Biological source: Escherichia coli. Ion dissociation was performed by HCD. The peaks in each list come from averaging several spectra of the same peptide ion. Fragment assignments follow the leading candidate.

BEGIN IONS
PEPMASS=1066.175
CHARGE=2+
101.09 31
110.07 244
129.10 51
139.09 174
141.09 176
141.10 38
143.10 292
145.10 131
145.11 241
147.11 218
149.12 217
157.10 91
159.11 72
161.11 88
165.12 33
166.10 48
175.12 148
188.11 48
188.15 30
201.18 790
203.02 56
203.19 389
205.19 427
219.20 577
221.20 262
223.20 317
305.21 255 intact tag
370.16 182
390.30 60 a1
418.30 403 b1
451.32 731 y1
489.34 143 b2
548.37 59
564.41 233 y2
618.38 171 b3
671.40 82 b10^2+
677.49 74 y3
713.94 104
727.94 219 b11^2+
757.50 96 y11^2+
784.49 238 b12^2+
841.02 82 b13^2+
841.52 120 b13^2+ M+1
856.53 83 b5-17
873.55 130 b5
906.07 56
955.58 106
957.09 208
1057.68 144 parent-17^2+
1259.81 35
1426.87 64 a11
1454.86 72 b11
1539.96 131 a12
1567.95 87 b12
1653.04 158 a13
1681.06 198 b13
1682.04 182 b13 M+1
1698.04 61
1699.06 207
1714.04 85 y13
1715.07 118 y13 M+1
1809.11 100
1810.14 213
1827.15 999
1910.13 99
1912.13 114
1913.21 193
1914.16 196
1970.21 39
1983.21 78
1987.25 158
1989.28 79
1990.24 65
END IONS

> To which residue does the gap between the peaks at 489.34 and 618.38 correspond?
Measured gap 129.04 versus residue mass 129.04: a match to glutamate (E).

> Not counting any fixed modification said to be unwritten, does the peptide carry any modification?
Yes, it has an iTRAQ 8-plex tag on the N-terminus and an iTRAQ 8-plex tag on K14.

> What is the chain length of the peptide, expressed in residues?
Its length is 14 residues.

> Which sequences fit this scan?
[iTRAQ8plex]-IAEVRPQVSGIILK[iTRAQ8plex]
P(correct): 0.99

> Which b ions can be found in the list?
b1, b2, b3, b5, b10, b11, b12 and b13.